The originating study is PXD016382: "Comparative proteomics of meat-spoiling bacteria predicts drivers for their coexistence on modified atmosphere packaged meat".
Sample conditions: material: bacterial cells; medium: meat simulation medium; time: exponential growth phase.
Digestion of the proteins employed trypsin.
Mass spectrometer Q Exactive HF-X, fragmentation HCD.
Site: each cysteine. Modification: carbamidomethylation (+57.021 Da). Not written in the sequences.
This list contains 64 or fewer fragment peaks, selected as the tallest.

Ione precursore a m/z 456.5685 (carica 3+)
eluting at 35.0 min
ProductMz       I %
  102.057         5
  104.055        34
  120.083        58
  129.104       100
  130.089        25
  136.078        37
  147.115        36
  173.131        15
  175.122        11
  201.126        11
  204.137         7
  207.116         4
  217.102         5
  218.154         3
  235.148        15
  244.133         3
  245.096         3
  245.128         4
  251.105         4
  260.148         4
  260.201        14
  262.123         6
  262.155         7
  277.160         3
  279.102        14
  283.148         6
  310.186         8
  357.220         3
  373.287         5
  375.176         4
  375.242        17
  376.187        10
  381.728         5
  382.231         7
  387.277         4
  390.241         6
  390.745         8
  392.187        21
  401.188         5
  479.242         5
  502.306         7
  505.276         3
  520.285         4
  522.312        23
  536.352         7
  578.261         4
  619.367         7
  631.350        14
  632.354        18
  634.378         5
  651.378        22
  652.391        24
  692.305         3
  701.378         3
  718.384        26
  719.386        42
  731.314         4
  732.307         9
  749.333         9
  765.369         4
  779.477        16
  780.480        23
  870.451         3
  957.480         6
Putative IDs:
- YREENGPFLSR, near certain
Calculated mass: 1366.6630 Da | Mass error: +15.1 ppm | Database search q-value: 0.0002 | Source protein: RNA helicase transcriptional accessory protein (tex, A0A1D2LP95) | Taxon: Brochothrix thermosphacta | Measured neutral mass: 1366.684 Da | Stretches of unproven order: Y1-E4
Assignments:
- 175.122: y1
- 262.155: y2
- 375.242: y3
- 522.312: y4
- 619.367: y5
- 310.186: y5^2+
- 578.261: b4
- 692.305: b5
- 749.333: b6
- 245.128: y2-17
- 732.307: b6-17
- 102.057: imm. E
- 120.083: imm. F
- 136.078: imm. Y